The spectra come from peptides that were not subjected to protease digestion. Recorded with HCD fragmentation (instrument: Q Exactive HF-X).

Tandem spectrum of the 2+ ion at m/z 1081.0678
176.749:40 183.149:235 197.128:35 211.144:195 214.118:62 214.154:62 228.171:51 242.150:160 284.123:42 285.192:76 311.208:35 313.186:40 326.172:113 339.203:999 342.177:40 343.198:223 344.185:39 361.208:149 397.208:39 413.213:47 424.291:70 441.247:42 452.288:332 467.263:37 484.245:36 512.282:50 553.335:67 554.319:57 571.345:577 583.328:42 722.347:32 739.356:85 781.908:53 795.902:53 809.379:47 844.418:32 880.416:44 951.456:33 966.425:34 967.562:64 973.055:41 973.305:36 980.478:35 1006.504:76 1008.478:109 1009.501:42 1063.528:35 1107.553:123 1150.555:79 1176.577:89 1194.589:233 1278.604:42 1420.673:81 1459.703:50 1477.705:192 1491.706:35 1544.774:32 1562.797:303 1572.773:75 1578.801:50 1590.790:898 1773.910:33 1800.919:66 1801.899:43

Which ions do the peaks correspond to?
y3 +QLT (361.208) | y5 +PI (571.345) | y16 (1578.801) | b3 +VGG (214.118) | b4 +V (313.186) | b5 +Q (441.247) | b6 +A (512.282) | b12 (1006.504) | b13 +T (1107.553) | b14 +S (1194.589) | b16 +PE (1420.673) | b17 +G (1477.705) | b17++ (739.356) | b18 +I (1590.790) | b18++ (795.902) | b19++ +P (844.418) | b20 +I (1800.919) | y3-H2O (343.198) | y3-NH3 (344.185) | y5-H2O (553.335) | y5-NH3 (554.319) | b14-H2O (1176.577) | b17-H2O (1459.703) | b18-H2O (1572.773) | a4 (285.192) | a18 (1562.797) | IP-CO internal (183.149) | IP internal (211.144) | IQ-CO internal (214.154) | IQ internal (242.150) | PEG internal (284.123) | PIQ internal (339.203) | GGVQ internal (342.177) | PEGI internal (397.208) | IPIQ internal (452.288)

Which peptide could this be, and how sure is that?
VGGVQAAGAASHTSPEGIPIQLT (99%)

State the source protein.
Pupal cuticle protein Edg-78E (HERILL_LOCUS13159, A0A7R8Z2C7), residues 56 to 78.